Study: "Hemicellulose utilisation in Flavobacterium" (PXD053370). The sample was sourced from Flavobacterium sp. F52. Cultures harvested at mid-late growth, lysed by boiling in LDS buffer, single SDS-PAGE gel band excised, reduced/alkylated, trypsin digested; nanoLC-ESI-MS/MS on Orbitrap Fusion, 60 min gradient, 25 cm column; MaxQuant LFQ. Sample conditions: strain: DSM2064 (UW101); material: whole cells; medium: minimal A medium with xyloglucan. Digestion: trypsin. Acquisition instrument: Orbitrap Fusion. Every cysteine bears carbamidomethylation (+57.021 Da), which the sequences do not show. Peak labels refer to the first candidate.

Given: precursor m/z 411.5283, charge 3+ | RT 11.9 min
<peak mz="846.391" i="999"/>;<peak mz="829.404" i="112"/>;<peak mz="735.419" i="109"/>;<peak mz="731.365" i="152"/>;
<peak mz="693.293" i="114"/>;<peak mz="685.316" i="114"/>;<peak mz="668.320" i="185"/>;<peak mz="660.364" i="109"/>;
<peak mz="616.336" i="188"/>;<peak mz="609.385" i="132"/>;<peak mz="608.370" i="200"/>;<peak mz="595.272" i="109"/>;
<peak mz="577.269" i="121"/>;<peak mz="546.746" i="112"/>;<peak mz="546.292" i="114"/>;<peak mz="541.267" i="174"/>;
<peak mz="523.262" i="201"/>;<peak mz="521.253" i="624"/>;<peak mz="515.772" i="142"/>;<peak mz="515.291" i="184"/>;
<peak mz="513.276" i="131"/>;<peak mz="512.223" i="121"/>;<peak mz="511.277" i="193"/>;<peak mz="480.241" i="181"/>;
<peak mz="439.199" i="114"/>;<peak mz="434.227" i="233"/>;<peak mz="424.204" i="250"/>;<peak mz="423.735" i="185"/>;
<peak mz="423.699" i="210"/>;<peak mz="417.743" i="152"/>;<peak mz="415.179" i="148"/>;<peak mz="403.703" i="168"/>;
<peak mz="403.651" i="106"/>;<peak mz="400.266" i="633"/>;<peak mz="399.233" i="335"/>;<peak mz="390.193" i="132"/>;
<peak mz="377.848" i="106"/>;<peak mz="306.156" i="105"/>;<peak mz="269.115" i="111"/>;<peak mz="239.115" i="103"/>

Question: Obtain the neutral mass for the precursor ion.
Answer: Computed: 1231.563 Da. Method: (m/z − 1.00728) × 3.

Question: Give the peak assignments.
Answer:
mz,ion
400.266,y3
515.291,y4
616.336,y5
731.365,y6
846.391,y7
423.699,y7++
480.241,y8++
415.179,internal-DAID

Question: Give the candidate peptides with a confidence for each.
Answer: SDAIDDTDPKR (confidence 99%)

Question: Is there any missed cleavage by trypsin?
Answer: 1 missed, following K10.

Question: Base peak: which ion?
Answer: Peak at m/z 846.391, assigned y7: the last 7 residues (DDTDPKR), charge 1+.

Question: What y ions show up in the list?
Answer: y3, y4, y5, y6, y7 and y8.

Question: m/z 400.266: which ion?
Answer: m/z 400.266: y3, the last 3 residues (PKR), charge 1+.